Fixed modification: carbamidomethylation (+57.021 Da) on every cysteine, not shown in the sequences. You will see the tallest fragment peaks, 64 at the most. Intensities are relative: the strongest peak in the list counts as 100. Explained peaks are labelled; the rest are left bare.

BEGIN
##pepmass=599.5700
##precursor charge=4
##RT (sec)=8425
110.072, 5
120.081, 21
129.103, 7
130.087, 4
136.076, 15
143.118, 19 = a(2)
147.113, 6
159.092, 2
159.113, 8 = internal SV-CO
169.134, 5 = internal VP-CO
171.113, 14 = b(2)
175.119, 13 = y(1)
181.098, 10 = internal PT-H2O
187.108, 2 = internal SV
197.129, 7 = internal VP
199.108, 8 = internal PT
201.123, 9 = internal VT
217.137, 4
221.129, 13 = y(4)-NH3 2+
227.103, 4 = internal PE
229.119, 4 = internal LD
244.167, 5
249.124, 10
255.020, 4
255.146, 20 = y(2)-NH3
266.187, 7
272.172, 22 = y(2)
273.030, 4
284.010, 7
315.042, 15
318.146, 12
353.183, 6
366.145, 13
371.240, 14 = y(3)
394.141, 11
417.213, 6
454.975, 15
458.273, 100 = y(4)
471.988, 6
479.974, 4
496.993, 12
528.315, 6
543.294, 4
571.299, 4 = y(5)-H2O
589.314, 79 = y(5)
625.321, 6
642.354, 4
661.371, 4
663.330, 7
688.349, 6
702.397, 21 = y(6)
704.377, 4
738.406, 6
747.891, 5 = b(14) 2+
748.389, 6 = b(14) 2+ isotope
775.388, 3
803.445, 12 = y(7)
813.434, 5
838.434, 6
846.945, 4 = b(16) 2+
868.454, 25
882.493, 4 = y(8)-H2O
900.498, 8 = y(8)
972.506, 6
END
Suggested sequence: GLDARPEVTRNDVAPTLMSVPR via the M+1 peak (more likely than not); else GLDARPEVTRN[Deamidated]DVAPTLMSVPR (less likely)
The 1 Da shift has two readings: isotope or deamidation.
Source protein: Cadherin-1 (CDH1, P12830)
Location: 775-796
Precursor neutral mass: 2394.251 Da (M+1 peak)

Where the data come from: Organism(s): Homo sapiens. The sample: strain: HEK293T; material: cells; method: Q Exactive, data-dependent MS/MS. Digested with trypsin. MS2 fragmentation method: HCD.